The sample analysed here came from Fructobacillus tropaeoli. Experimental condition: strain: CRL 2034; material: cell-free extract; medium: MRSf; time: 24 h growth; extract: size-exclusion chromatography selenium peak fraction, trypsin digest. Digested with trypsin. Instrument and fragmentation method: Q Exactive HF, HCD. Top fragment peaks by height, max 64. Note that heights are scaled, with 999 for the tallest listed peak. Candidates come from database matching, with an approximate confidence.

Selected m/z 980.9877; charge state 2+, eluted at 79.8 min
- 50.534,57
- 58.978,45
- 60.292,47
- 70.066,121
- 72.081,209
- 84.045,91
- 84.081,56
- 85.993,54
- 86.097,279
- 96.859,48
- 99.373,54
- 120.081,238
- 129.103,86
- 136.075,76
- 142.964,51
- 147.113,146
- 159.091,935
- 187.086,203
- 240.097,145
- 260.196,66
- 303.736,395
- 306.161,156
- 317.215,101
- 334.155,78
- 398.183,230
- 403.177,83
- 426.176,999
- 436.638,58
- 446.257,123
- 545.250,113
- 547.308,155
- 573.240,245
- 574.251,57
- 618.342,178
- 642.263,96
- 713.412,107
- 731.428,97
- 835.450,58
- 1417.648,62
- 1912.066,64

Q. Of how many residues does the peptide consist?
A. The peptide has 18 residues.

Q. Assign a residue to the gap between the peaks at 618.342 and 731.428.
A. That is a gap of 113.086, so it matches leucine or isoleucine (L/I) (residue mass 113.084).

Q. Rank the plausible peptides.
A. (-17.03)-QQWFSAAEAEVLATEGLK
Reliability: 0.99

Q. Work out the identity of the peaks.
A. y1 = 147.113, y2 = 260.196, y3 = 317.215, y4 = 446.257, y5 = 547.308, y6 = 618.342, y7 = 731.428, b2 = 240.097, b3 = 426.176, b4 = 573.240, y1-H2O = 129.103, y7-H2O = 713.412, b5-H2O = 642.263, a1 = 84.045, a3 = 398.183, a4 = 545.250, internal-WF-CO = 306.161, internal-WF = 334.155, imm V = 72.081, imm K-NH3 = 84.081, imm L/I = 86.097, imm F = 120.081, imm W = 159.091

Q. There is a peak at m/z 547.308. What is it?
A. m/z 547.308 = y5; the last 5 residues (TEGLK), charge 1+.

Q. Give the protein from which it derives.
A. Phosphoketolase (FTRO_0080320, A0A3F3H105), residues 608 to 625.

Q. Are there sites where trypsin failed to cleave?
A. Count: 0.

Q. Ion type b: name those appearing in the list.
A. b2, b3 and b4.